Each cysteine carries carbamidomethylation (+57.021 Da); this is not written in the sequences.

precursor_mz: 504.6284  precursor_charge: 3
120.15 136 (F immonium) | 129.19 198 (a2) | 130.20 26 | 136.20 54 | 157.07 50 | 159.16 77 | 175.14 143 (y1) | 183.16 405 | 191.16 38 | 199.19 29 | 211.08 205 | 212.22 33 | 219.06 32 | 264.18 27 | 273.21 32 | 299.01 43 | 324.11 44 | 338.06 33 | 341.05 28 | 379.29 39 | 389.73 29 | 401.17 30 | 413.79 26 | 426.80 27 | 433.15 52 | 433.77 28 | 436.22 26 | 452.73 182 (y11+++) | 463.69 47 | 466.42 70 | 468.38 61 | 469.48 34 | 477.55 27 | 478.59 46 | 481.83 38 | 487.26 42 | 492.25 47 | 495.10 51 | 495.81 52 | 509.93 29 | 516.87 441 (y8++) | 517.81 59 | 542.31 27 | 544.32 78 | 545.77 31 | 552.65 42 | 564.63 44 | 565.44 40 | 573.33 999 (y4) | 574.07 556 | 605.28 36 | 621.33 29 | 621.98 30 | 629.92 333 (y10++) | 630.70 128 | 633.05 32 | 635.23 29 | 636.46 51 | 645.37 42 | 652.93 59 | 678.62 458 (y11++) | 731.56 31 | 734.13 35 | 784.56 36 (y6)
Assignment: GVPIITFNPLRER
Confidence: 0.99
Modified residues: none
Elemental formula: C69H114N20O18
Precursor error: +0.9 ppm
Backbone bonds with an ion: 6 of 12
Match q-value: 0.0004
Precursor neutral mass: 1510.863 Da

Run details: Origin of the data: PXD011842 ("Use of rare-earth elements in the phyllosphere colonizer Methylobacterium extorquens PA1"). The specimen is from Methylorubrum extorquens PA1. Experimental condition: strain: PA1; material: bacterial cells; setting: in planta (Arabidopsis thaliana phyllosphere). Digestion of the proteins employed trypsin. The spectra come from Orbitrap Fusion, and fragmentation was by HCD. Expect fragment mass errors of up to 0.5 m/z.